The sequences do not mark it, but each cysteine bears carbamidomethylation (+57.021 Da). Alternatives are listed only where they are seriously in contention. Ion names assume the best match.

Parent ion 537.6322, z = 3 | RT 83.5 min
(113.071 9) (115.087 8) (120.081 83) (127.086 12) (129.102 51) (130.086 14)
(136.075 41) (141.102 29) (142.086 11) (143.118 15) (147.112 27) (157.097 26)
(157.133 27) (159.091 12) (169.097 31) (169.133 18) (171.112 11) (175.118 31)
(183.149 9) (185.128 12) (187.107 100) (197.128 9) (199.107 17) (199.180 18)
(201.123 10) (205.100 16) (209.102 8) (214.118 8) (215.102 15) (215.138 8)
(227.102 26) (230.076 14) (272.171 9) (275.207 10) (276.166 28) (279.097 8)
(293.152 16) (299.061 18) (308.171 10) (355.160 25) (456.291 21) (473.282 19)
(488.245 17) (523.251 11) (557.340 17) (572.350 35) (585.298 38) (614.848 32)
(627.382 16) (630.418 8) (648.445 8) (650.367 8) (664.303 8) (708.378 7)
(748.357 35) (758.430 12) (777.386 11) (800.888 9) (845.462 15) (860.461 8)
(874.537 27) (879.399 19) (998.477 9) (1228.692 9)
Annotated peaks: 147.112 is y1; 275.207 is y2; 648.445 is y5; 874.537 is y7; 1228.692 is y10; 614.848 is y10++; 650.367 is y11++; 215.102 is b2; 129.102 is y1-H2O; 130.086 is y1-NH3; 187.107 is a2; 355.160 is int. PEQ; 523.251 is int. PAPEQ; 120.081 is immonium F
Sequence: DVPAPEQPELFLKK
Chance of being right: 0.99
Error: +2.0 ppm
Intensity explained: 34%
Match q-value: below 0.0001
Observed mass: 1609.875 Da

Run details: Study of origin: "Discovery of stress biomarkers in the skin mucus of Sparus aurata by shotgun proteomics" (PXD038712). Sample origin: Sparus aurata. Recorded for this sample: material: skin mucus; treatment: hypoxia. Digestion of the proteins employed trypsin. Acquisition was done on Q Exactive.